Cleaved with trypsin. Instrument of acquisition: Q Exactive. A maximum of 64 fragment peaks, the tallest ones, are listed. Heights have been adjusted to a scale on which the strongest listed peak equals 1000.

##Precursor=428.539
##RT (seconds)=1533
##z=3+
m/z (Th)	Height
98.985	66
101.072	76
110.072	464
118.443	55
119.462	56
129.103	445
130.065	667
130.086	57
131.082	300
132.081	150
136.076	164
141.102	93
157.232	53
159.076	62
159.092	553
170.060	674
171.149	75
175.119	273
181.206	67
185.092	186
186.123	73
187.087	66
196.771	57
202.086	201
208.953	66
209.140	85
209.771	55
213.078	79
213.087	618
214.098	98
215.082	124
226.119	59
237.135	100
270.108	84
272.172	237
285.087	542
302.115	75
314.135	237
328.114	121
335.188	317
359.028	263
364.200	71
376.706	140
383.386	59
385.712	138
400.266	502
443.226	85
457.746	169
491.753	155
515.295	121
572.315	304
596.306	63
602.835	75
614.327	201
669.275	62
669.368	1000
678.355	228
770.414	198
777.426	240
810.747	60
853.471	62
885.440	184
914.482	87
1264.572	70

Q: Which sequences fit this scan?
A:
1) WDPDTPGDKPR, probability 99%

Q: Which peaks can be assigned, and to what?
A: y6 (669.368), immonium W (159.092), y3 (400.266), y6^2 (335.188), y5 (572.315), y1 (175.119), y2 (272.172), PDT internal (314.135), y7 (770.414), y8 (885.440), y9^2 (491.753), y7-H2O^2 (376.706), y7^2 (385.712), y4 (515.295), DPD internal (328.114), y8^2 (443.226), PGD internal (270.108), b2 (302.115)

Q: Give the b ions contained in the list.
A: b2.

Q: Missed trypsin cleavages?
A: No site was missed.

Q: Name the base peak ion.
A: m/z 669.368: y6, the last 6 residues (PGDKPR), charge 1+.